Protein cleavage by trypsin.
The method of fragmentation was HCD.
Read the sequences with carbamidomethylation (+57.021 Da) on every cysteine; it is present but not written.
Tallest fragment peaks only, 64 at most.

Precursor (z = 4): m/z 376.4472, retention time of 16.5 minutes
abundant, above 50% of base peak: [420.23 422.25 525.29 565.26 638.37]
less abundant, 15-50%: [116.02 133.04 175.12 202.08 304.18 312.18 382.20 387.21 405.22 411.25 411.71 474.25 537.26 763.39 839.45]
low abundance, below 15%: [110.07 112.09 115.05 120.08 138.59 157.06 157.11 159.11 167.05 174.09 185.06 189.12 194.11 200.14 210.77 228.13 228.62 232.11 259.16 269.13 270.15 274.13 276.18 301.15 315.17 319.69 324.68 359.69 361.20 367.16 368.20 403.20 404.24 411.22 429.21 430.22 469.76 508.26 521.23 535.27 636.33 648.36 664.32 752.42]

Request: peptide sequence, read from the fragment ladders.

The neutral mass is 1501.760 Da for the 4+ precursor at m/z 376.4472.

From the C-terminus, the y series, with water plus one proton (19.018) as its origin:
y1 175.12: +156.10 = R
y2 312.18: +137.06 = H
y3 411.25: +99.07 = V
y4 525.29: +114.04 = N
y5 638.37: +113.08 = L/I
y6 752.42: +114.05 = N
y7 839.45: +87.03 = S
From the last y ion to the intact peptide (MH+): 663.32 = a gap that this step does not resolve

b series, N-terminal residue first, counted from a proton (1.007):
b2 304.18: +303.17 = a mass that would fit F + R
b3 405.22: +101.04 = T
b4 565.26: +160.04 = C(+57.02)
b5 664.32: +99.06 = V

What the steps support is {303.17}TCVSNLNVHR; they leave the rest open. Mass does not tell L from I, so L stands for either.

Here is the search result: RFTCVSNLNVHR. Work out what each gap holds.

RF weighs 303.170, for the gap of 303.17.
The whole peptide comes to 1501.757 Da, against 1501.760 measured.

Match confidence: confident
Peak identities: immonium H (110.07); immonium R-17 (112.09); immonium F (120.08); immonium C(cam) (133.04); y1-18 (157.11); SN-28 internal (174.09); y1 (175.12); b3-18(2+) (194.11); NL-28 internal (200.14); SN internal (202.08); NL internal (228.13); b4-18(2+) (274.13); a2 (276.18); VSN internal (301.15); b2 (304.18); y2 (312.18); SNL internal (315.17); y5(2+) (319.69); y6-17(2+) (368.20); b3-18 (387.21); b3 (405.22); y7-18(2+) (411.22); y3 (411.25); y7-17(2+) (411.71); y7(2+) (420.23); SNLN internal (429.21); y8(2+) (469.76); y4-17 (508.26); y4 (525.29); a4 (537.26); b4 (565.26); a5 (636.33); y5 (638.37); b5 (664.32); y6 (752.42); y7 (839.45)